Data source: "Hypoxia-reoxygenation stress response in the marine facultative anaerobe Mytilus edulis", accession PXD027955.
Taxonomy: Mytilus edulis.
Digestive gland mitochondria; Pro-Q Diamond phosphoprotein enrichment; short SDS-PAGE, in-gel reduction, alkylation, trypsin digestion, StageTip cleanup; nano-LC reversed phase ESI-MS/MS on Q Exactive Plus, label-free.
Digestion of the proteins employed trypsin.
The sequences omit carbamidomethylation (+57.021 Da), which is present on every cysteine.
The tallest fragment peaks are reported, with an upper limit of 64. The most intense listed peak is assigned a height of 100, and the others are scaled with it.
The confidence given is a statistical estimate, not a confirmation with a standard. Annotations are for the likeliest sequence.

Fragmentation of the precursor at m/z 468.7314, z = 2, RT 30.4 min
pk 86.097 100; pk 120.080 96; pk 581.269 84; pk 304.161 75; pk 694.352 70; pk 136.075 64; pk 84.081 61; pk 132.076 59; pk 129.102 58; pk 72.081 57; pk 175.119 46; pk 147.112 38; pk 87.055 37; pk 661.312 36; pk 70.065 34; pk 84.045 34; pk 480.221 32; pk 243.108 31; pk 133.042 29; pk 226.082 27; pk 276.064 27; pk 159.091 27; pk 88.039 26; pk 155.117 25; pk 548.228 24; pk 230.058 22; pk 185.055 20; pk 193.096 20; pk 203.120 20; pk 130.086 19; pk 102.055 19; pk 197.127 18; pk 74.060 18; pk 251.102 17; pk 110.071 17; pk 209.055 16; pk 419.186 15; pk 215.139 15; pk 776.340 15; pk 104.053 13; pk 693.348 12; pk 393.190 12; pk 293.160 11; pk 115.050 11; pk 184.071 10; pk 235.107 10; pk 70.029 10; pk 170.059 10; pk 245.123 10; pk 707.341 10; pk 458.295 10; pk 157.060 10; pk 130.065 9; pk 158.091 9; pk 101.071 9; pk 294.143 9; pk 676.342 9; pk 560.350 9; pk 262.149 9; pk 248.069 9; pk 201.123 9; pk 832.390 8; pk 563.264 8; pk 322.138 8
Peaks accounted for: 175.119 y1, 262.149 y2, 393.190 y3, 480.221 y4, 581.269 y5, 694.352 y6, 243.108 b2, 158.091 y1-NH3, 245.123 y2-NH3, 676.342 y6-H2O, 226.082 b2-NH3, 87.055 a1, 74.060 T immonium, 84.045 Q-NH3 immonium, 86.097 L/I immonium, 101.071 Q immonium, 104.053 M immonium
Suggested sequence: NQLTSMSR, very high
Modified residues: none; Theoretical neutral mass: 935.4495 Da; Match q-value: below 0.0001
Further peaks fit a co-eluting peptide: CDLEDER/2 at m/z 468.69, with 276.064 b2, 304.161 y2, 419.186 y3, 548.228 y4, 661.312 y5, 776.340 y6